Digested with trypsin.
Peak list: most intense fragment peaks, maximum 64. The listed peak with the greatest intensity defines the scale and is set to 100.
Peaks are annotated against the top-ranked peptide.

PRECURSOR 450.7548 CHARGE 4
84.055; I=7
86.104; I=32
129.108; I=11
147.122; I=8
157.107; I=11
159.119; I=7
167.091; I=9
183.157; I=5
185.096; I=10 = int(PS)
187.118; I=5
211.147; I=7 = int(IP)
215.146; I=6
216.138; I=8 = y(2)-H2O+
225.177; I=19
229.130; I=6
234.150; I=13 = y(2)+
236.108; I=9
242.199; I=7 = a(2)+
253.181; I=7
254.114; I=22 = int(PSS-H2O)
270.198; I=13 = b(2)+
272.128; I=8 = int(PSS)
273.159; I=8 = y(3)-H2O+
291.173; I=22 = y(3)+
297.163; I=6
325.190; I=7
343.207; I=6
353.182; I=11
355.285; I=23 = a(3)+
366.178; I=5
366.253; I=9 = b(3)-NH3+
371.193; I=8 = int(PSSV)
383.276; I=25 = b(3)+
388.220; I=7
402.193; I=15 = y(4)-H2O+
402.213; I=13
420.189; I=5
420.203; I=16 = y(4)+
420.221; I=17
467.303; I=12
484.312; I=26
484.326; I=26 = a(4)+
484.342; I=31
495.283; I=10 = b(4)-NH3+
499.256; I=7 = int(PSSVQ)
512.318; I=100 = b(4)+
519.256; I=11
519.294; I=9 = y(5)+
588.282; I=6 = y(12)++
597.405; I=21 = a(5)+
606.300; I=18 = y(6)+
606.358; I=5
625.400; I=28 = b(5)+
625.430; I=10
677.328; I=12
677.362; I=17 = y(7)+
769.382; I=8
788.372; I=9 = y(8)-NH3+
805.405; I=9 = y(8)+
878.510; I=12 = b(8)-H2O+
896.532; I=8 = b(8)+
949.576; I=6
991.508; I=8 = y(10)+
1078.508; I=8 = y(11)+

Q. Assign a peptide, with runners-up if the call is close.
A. RIIEIPSSVQASVEGSK
Estimated probability: 99%
Also possible: none

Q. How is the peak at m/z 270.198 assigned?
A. Ion b(2)+ is the peak at m/z 270.198: the first 2 residues (RI), charge 1+.

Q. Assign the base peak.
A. You are looking at b(4)+ at m/z 512.318, which corresponds to the first 4 residues (RIIE), charge 1+.

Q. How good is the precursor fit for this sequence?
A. The theoretical value, m/z 450.7520, yields a relative error of +6.2 ppm.

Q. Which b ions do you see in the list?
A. b2, b3, b4, b5 and b8.